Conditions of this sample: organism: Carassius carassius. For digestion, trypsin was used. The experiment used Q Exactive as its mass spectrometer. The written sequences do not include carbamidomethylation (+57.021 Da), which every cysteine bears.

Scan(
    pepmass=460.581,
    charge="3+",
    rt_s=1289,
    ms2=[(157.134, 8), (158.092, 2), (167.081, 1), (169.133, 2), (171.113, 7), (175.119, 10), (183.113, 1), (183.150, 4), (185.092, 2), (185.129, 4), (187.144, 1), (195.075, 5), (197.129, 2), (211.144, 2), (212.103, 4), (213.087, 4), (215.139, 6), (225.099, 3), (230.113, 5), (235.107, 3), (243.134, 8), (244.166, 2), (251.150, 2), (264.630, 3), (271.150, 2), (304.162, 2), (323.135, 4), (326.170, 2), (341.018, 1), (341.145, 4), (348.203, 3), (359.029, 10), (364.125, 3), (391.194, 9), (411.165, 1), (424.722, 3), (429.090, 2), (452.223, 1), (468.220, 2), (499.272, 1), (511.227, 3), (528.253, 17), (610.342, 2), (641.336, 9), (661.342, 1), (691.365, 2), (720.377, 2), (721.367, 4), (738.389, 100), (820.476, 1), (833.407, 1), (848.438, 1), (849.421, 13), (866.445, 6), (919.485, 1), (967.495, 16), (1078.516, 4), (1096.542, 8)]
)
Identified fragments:
y1 175.119
y2 304.162
y3 391.194
y4 528.253
y4^2 264.630
y5 641.336
y6 738.389
y7 866.445
y8 967.495
y9 1096.542
b2 171.113
y1-17 158.092
y4-17 511.227
y6-18 720.377
y6-17 721.367
y7-18 848.438
y7-17 849.421
y7-18^2 424.722
int(AI-28) 157.134
int(PL-28) 183.150
int(AI) 185.129
int(PL) 211.144
int(TQ-18) 212.103
int(IE-28) 215.139
int(HS) 225.099
int(TQ) 230.113
int(IE) 243.134
int(LH) 251.150
int(PLH) 348.203
Best hit: VAIETQPLHSER - near certain, 99%
Modifications: none | Share of listed intensity explained: 79% | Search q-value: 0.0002